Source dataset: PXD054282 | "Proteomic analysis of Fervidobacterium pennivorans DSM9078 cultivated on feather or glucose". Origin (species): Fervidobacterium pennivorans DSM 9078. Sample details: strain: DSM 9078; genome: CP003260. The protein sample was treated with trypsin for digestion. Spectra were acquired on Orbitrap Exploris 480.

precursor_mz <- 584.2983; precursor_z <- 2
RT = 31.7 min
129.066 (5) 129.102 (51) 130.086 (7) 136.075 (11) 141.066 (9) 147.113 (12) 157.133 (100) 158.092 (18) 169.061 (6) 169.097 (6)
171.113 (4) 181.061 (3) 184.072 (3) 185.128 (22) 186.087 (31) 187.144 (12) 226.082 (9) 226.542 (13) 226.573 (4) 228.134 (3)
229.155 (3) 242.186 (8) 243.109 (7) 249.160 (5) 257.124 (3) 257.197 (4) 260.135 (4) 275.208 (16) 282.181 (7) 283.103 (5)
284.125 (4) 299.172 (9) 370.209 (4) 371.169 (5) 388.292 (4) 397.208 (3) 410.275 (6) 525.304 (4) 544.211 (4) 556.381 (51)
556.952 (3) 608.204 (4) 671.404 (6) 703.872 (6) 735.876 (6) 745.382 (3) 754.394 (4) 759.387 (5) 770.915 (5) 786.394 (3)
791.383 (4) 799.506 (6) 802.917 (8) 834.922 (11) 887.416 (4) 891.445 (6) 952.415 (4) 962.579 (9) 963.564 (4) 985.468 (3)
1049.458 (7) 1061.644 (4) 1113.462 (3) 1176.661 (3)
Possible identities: {"IYEQLTGSEK": "toss-up, 60%", "none of these": "toss-up, 40%"}
Measured neutral mass: 1166.582 Da
Assignments: y1 (147.113), y8 (891.445), y1-H2O (129.102), y1-NH3 (130.086), y7-NH3 (745.382), a2 (249.160), Y immonium (136.075)